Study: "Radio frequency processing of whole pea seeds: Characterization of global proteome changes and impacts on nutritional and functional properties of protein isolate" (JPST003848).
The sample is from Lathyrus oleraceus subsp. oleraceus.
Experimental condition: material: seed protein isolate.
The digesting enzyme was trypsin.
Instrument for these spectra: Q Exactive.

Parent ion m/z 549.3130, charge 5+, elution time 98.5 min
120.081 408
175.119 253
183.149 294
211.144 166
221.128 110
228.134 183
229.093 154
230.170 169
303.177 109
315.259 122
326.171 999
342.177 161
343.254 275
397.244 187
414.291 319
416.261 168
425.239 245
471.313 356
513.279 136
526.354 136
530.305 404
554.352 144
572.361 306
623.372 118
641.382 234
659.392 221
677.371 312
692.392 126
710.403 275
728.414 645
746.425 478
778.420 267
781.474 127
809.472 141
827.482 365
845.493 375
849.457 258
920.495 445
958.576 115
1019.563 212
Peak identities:
  175.119 y1
  303.177 y2
  416.261 y3
  530.305 y4
  677.371 y5
  778.420 y6
  849.457 y7
  920.495 y8
  1019.563 y9
  343.254 b1
  414.291 b2
  471.313 b3
  572.361 b4
  659.392 b5
  746.425 b6
  845.493 b7
  958.576 b8
  513.279 y4-NH3
  554.352 b4-H2O
  641.382 b5-H2O
  728.414 b6-H2O
  827.482 b7-H2O
  315.259 a1
  183.149 int. LP-CO
  211.144 int. LP
  228.134 int. IN
  229.093 int. NN
  326.171 int. PLD
  342.177 int. INN
  425.239 int. PLDV
  120.081 Imm-F
  230.170 cleaved tag
Sequence: [+229.1629]-LAGTSSVINNLPLDVVAATFNLQR (high, 99%)
Elemental formula: C119[13C]4H205N32[15N]O37 | Mass error: +0.3 ppm | Share of listed intensity explained: 88% | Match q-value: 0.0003 | Precursor neutral mass: 2741.529 Da